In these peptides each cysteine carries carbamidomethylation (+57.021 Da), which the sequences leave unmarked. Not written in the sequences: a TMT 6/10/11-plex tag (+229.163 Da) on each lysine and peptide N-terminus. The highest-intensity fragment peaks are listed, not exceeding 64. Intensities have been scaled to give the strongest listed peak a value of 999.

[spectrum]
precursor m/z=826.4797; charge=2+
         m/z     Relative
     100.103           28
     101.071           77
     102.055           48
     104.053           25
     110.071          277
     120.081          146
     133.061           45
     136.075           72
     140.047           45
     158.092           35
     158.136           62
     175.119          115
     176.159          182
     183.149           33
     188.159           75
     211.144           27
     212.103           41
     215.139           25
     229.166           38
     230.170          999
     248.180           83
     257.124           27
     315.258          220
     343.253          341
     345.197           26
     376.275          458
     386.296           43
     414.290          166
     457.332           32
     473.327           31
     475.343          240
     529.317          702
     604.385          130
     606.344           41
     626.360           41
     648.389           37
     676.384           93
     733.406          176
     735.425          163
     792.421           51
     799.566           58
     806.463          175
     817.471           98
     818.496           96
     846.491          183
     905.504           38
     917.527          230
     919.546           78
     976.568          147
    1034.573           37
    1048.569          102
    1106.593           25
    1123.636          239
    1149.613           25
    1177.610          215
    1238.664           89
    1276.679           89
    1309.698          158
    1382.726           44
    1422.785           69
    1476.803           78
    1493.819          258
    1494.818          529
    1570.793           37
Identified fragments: y1 = 376.28 | y2 = 475.34 | y3 = 604.39 | y4 = 735.43 | y5 = 806.46 | y6 = 919.55 | y7 = 976.57 | y8 = 1123.64 | y9 = 1238.66 | y10 = 1309.70 | b1 = 343.25 | b2 = 414.29 | b3 = 529.32 | b4 = 676.38 | b5 = 733.41 | b6 = 846.49 | b7 = 917.53 | b8 = 1048.57 | b9 = 1177.61 | b10 = 1276.68 | y2-H2O = 457.33 | a1 = 315.26 | a2 = 386.30 | a4 = 648.39 | a6 = 818.50 | a9 = 1149.61 | precursor-H2O++ = 817.47 | Imm-E = 102.06 | Imm-M = 104.05 | Imm-F = 120.08 | tag ion = 230.17
Candidate: LADFGLAMEVK 0.99
PTMs: only the fixed ones
Molecular formula: C70[13C]8H128N14[15N]2O20S
Monoisotopic mass: 1650.9421 Da
Precursor mass error: +1.7 ppm
Source protein: Protein kinase domain-containing protein (NEMVEDRAFT_v1g95129, A7RVP7)
Residues: 142-152
Protein's organism: Nematostella vectensis
Precursor neutral mass: 1650.945 Da

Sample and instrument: The specimen is from Nematostella vectensis. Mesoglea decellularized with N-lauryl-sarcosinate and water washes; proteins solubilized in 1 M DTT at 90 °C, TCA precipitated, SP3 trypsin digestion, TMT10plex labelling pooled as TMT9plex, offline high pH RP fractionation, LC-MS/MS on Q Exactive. The digesting enzyme was trypsin. For these measurements the instrument was Q Exactive.